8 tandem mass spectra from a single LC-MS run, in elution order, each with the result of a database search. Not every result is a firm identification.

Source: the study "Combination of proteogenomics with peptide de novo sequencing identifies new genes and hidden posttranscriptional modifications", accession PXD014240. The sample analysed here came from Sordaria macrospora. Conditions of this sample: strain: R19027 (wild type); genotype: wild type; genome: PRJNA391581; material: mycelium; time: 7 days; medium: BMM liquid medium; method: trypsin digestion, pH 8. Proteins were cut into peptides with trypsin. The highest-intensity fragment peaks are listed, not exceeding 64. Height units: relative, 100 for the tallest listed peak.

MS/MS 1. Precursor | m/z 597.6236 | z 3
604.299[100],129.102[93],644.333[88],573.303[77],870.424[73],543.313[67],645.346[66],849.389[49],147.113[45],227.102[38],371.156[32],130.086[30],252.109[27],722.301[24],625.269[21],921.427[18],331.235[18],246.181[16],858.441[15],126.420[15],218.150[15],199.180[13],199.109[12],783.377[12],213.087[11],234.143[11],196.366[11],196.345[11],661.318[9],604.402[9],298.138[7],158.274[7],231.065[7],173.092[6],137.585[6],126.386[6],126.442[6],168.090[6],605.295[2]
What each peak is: 129.102 y1-H2O, 130.086 y1-NH3, 147.113 y1, 199.109 int(TP), 227.102 int(PE), 234.143 y2, 298.138 int(EAP), 371.156 int(PSAD), 573.303 b5, 604.299 y6, 644.333 b6, 849.389 y9, 870.424 b8
Sequences that fit:
* RTVSEAPEAGSTPSADSK as its M+1 isotope (prob. 0.90)

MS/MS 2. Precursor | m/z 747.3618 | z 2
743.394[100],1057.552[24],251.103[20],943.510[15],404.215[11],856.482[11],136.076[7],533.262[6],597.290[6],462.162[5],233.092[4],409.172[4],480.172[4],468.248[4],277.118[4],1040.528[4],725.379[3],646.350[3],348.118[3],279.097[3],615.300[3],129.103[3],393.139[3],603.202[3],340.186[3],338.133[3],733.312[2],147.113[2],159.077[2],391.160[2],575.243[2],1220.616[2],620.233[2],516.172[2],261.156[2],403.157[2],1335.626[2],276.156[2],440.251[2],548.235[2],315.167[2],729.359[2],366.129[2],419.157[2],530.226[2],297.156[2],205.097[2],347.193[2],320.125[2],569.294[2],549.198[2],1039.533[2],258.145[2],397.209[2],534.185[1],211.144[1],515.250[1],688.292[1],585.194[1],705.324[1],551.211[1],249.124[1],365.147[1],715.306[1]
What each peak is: 129.103 y1-H2O, 136.076 imm Y, 147.113 y1, 159.077 b2, 211.144 int(IP), 251.103 int(N(deam)Y-CO), 258.145 y2-H2O, 276.156 y2, 279.097 int(N(deam)Y), 297.156 int(NSI-H2O), 315.167 int(NSI), 340.186 int(PLE), 347.193 y3, 348.118 int(SN(deam)Y-H2O), 365.147 int(YNS), 366.129 int(SN(deam)Y), 393.139 int(N(deam)YN), 397.209 int(PLEG), 404.215 y4, 419.157 b4-H2O, 468.248 int(PLEGA), 480.172 int(SN(deam)YN), 515.250 y5-H2O, 533.262 y5, 534.185 b5-NH3, 551.211 b5, 597.290 int(PLEGAE), 620.233 b6-H2O, 646.350 y6, 725.379 y7-H2O, 733.312 b7-H2O, 743.394 y7, 856.482 y8, 943.510 y9, 1039.533 y10-H2O, 1040.528 y10-NH3, 1057.552 y10, 1220.616 y11
Sequences that fit:
* ASN(deam)YNSIPLEGAEK (prob. 0.99)

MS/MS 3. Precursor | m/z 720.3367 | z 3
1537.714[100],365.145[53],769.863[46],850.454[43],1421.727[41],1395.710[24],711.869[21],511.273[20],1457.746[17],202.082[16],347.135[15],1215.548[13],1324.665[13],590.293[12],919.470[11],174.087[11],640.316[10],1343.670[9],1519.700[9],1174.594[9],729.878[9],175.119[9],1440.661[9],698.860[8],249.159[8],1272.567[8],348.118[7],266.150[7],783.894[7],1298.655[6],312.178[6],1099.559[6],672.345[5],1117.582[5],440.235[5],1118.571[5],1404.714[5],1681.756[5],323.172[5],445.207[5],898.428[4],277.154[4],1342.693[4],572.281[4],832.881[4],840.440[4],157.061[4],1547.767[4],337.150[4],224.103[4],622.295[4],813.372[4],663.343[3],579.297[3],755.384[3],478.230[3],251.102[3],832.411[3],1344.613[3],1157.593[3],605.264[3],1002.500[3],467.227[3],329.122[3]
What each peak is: 174.087 a2, 175.119 y1, 202.082 b2, 249.159 int(YL-CO), 251.102 int(SY), 266.150 int(PPA), 277.154 int(YL), 312.178 y2, 323.172 int(PPAG), 337.150 a3, 347.135 b3-H2O, 348.118 b3-NH3, 365.145 b3, 440.235 y3, 478.230 b4, 511.273 y4, 640.316 y5, 832.881 y16-NH3 2+, 850.454 y7, 919.470 y8-H3PO4, 1117.582 y10-H3PO4, 1174.594 y11-H3PO4, 1215.548 y10, 1272.567 y11, 1342.693 y13-H3PO4, 1440.661 y13, 1537.714 y14, 1681.756 y16
Sequences that fit:
* NSYLGSPPAGPTS(ph)PLEAQHR (prob. 0.98)

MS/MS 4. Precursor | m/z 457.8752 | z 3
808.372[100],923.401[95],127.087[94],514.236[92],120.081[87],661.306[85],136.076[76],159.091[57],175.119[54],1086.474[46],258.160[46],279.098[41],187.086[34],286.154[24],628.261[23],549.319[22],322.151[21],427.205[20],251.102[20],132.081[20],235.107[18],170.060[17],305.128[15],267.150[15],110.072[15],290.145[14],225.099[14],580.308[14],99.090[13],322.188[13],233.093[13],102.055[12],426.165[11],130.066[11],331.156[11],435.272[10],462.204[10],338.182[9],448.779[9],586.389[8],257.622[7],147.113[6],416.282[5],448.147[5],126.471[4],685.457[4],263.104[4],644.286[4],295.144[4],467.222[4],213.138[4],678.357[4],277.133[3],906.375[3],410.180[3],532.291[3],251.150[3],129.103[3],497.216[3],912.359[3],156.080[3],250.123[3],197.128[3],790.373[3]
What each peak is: 110.072 imm H, 120.081 imm F, 136.076 imm Y, 159.091 imm W, 175.119 y1, 225.099 int(SH), 235.107 int(FS), 251.102 int(YD-CO), 257.622 y4 2+, 258.160 a2, 263.104 int(DF), 267.150 int(FF-CO), 279.098 int(YD), 286.154 b2, 290.145 y2, 295.144 int(FF), 322.151 y5-H2O 2+, 331.156 y5 2+, 410.180 y3-NH3, 426.165 int(YDF), 427.205 y3, 462.204 y7 2+, 514.236 y4, 628.261 y9-NH3 2+, 661.306 y5, 808.372 y6, 906.375 y7-NH3, 923.401 y7
Sequences that fit:
* VWYDFFSHDR (prob. 0.98)

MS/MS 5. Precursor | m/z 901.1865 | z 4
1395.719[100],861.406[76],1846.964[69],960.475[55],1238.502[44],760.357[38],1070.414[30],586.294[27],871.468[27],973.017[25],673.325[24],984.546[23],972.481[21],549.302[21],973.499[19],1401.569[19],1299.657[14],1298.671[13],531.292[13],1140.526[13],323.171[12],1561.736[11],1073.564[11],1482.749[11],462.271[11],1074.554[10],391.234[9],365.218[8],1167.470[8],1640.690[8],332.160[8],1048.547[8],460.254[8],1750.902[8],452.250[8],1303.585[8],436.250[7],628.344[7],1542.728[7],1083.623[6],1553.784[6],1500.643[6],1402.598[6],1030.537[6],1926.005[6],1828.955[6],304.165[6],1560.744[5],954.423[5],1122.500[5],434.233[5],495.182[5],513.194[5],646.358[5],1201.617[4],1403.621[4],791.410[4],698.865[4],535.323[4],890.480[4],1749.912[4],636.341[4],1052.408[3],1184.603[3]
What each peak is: 304.165 y2, 323.171 int(PPQ), 332.160 int(PAY), 365.218 int(PPVA), 391.234 int(PPPV), 452.250 int(PPVAS), 460.254 int(PPPPA), 462.271 int(PPPVA), 513.194 b5-H3PO4, 531.292 int(PPPAPA), 535.323 int(PPQIV), 549.302 int(PPPVAS), 586.294 y5, 673.325 y6, 760.357 y7, 861.406 y8, 960.475 y9, 1052.408 b10-H2O, 1070.414 b10, 1073.564 y10, 1140.526 b12-H3PO4, 1167.470 b11, 1201.617 y11, 1238.502 b12, 1298.671 y12, 1303.585 b13-H3PO4, 1395.719 y13, 1401.569 b13, 1482.749 y14, 1500.643 b14, 1553.784 y15, 1560.744 b16-H3PO4, 1640.690 b16-H2O, 1749.912 y17, 1828.955 y18-H2O, 1846.964 y18, 1926.005 y19-H2O
Sequences that fit:
* EEANS(ph)PPPPAPAYVASPPPVASPPQIVTSSPNAER (prob. 0.75)

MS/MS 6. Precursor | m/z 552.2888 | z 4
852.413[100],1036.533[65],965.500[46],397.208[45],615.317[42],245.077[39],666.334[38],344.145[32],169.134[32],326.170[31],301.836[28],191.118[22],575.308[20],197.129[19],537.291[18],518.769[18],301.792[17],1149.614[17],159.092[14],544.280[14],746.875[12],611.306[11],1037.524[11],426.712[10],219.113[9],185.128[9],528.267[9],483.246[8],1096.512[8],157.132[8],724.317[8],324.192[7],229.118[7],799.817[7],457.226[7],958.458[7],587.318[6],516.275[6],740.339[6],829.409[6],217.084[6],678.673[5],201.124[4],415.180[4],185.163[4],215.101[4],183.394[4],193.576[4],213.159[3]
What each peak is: 157.132 int(IA-CO), 159.092 imm W, 169.134 int(PV-CO), 185.128 int(IA), 185.163 int(VI-CO), 191.118 a2, 197.129 int(PV), 201.124 int(VE-CO), 213.159 int(VI), 215.101 int(VD), 217.084 int(DE-CO), 219.113 b2, 229.118 int(VE), 245.077 int(DE), 326.170 int(PVE), 344.145 int(VDE), 397.208 int(APVE), 415.180 int(EAVD), 426.712 y6 2+, 483.246 y7 2+, 518.769 y8 2+, 537.291 y4, 544.280 b5, 575.308 y9 2+, 587.318 a6, 611.306 int(PVEAVD), 615.317 b6, 666.334 y5, 746.875 y12 2+, 829.409 b8, 852.413 y6, 958.458 b9, 965.500 y7, 1036.533 y8, 1149.614 y9
Sequences that fit:
* FAPVEAVDEVIALWED(-h2o)HRK (prob. 0.85)

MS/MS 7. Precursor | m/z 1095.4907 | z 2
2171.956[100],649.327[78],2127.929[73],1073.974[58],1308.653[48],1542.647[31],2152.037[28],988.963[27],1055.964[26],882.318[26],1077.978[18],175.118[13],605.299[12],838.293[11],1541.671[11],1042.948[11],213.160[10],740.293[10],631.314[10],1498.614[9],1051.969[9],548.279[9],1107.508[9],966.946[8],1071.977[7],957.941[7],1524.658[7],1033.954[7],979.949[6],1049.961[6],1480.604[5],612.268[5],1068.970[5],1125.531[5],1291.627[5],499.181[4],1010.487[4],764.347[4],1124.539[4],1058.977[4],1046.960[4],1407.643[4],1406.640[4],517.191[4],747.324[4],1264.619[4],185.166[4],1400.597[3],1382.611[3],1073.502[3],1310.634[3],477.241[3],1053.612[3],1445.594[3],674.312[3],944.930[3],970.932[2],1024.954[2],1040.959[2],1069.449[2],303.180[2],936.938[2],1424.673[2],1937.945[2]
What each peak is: 175.118 y1, 303.180 y2, 477.241 y4, 548.279 y5, 631.314 y6-H2O, 649.327 y6, 747.324 y7-NH3, 764.347 y7, 882.318 b8, 1010.487 y9, 1107.508 y10-NH3, 1124.539 y10, 1291.627 y12-NH3, 1308.653 y12, 1406.640 y13-NH3, 1407.643 y13-NH3 isotope, 1541.671 b14
Sequences that fit:
* GDSNT(ph)IVDAINFVDTASSQR (prob. 0.65)

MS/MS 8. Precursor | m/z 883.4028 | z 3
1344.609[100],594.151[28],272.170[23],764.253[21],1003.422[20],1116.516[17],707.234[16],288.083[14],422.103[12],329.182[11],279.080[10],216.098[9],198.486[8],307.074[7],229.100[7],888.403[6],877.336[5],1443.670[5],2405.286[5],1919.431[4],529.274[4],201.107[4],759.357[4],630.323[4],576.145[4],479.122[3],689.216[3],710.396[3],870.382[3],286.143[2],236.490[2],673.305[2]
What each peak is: 201.107 int(PM-CO), 216.098 int(SQ), 229.100 int(PM), 272.170 y2, 279.080 a2, 288.083 int(DGD), 307.074 b2, 329.182 int(LSQ), 422.103 b3, 479.122 b4, 529.274 y5, 576.145 b5-H2O, 594.151 b5, 630.323 y6, 689.216 b6-H2O, 707.234 b6, 759.357 y7, 764.253 b7, 870.382 y8-H2O, 877.336 b8, 888.403 y8, 1003.422 y9, 1116.516 y10, 1344.609 y12, 1443.670 y13
Sequences that fit:
* C(pyrocam)YDGDLGLSQIVPMLDEETGAEPR (prob. 0.75)